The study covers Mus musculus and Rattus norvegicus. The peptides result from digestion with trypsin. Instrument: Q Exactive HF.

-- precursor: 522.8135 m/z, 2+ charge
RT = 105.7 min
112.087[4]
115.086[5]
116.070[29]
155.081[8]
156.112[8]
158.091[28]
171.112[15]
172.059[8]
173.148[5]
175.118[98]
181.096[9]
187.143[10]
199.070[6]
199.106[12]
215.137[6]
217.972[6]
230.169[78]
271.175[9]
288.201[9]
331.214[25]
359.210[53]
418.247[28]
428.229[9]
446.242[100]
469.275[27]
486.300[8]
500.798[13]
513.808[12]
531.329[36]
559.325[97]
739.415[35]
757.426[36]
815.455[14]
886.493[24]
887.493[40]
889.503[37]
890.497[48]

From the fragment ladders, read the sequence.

The neutral mass is 1043.612 Da for the 2+ precursor at m/z 522.8135.

y ladder, starting at 19.018 for water plus a proton, read from the C-terminus:
y1 175.118: +156.100 = R
y2 288.201: +113.083 = L/I
y4 486.300: +198.099 = a mass that would fit P + T
Subtract the last y ion from the whole peptide (MH+): 558.32 = residues left unassigned

b series read N-terminus first; origin at a proton (1.007):
b1 359.210: +358.203 = E with the terminal +229.16
b2 446.242: +87.032 = S
b3 559.325: +113.083 = L/I
b5 757.426: +198.101 = a mass that would fit P + T
Mass difference, last b ion to MH+ minus H2O: 269.18 = a mass that would fit L/I + R

That gives (tmt)-ESL<198.101>LR; these steps do not settle the rest. Any L could be I.

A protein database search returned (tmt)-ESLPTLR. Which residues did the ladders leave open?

198.101 Da is PT, whose residues add up to 198.100.
Its calculated mass is 1043.618 Da, and the precursor gives 1043.612.

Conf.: 0.95
Annotated peaks:
112.087: Imm-R-NH3
158.091: y1-NH3
171.112: int(PT-CO)
175.118: y1
181.096: int(PT-H2O)
187.143: int(TL-CO)
199.106: int(PT)
215.137: int(TL)
230.169: intact tag
271.175: y2-NH3
288.201: y2
331.214: a1
359.210: b1
418.247: a2
428.229: b2-H2O
446.242: b2
469.275: y4-NH3
486.300: y4
513.808: parent-H2O^2+
531.329: a3
559.325: b3
739.415: b5-H2O
757.426: b5